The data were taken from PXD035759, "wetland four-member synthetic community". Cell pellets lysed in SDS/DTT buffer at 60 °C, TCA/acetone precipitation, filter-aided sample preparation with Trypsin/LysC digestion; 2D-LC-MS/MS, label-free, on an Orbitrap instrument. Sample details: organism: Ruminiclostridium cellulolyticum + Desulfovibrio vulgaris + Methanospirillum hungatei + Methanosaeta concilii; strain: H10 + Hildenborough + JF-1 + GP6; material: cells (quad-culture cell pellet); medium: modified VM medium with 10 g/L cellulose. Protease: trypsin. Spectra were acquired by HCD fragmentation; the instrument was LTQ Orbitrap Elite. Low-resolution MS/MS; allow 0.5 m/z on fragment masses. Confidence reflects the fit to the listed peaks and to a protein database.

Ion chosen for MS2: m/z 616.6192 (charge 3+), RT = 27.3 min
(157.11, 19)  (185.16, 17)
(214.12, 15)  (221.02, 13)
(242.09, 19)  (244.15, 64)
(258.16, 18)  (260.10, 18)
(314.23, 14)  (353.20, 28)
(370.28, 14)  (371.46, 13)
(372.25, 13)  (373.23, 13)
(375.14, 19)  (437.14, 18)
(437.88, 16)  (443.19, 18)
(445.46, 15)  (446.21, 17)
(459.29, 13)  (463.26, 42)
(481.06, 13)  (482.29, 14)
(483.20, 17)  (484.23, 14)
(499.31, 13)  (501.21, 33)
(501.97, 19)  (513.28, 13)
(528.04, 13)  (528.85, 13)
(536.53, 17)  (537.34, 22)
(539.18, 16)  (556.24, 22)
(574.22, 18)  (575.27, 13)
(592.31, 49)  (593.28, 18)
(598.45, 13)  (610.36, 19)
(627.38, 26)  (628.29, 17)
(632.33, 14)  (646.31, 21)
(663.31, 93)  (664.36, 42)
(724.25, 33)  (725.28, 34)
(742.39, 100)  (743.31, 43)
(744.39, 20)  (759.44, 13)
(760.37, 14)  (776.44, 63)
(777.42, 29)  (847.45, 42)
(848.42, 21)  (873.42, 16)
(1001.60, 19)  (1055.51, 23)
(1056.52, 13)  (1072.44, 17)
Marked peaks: 742.39: b7 | 663.31: y6 | 776.44: y7 | 592.31: y5 | 743.31: b7 isotope | 463.26: y4 | 664.36: y6 isotope | 847.45: y8 | 501.21: b9²⁺ | 777.42: y7 isotope | 353.20: b3-NH3 | 627.38: b6 | 556.24: b5 | 848.42: y8 isotope | 646.31: y6-NH3 | 610.36: b6-NH3 | 242.09: b2 | 1001.60: b9 | 437.14: b8²⁺ | 1072.44: b10 | 446.21: y4-NH3 | 873.42: b8 | 214.12: a2 | 482.29: b4-NH3 | 370.28: b3 | 221.02: y2 | 759.44: y7-NH3 | 499.31: b4
Peptide call: QIQEGADMQALAEKNSD (firm)
Calculated monoisotopic mass: 1846.8367 Da | Error: -0.5 ppm | Bond coverage: 13 of 16 | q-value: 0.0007 | Protein: peptidylprolyl isomerase (Ccel_3089, B8I055) | Protein positions: 237-253 | Taxon: Ruminiclostridium cellulolyticum | Precursor neutral mass: 1846.836 Da | Peptide ends: one end was not made by the enzyme | Stretches of unproven order: Q1-I2, K14-N15, S16-D17